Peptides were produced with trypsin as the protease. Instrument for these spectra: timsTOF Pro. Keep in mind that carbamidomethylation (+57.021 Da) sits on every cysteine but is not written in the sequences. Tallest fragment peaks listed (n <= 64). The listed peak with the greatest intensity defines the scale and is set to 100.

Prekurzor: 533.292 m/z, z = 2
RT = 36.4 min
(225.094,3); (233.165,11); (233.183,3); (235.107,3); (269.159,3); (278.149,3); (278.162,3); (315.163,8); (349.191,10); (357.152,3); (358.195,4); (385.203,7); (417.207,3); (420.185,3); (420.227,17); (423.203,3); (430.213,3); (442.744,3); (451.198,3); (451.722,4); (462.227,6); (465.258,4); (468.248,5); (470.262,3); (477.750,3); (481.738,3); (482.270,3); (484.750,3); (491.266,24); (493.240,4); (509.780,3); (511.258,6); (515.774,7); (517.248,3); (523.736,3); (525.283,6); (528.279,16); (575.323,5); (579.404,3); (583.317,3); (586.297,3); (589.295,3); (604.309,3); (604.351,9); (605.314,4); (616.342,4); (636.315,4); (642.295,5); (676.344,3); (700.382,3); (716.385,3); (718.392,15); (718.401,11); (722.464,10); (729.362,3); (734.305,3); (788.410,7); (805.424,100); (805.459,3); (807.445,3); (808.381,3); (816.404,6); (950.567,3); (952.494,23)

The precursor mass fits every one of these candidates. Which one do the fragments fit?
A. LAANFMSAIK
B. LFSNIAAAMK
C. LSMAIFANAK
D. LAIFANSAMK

B, that is, LFSNIAAAMK. Matched b and y ions per candidate: 1 for A, 9 for B, 1 for C and 3 for D.

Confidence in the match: 99%
Peaks accounted for:
  233.165 a2
  235.107 int FS
  278.149 y2
  349.191 y3
  420.227 y4
  491.266 y5
  575.323 b5
  604.351 y6
  718.392 y7
  788.410 y8-NH3
  805.424 y8
  952.494 y9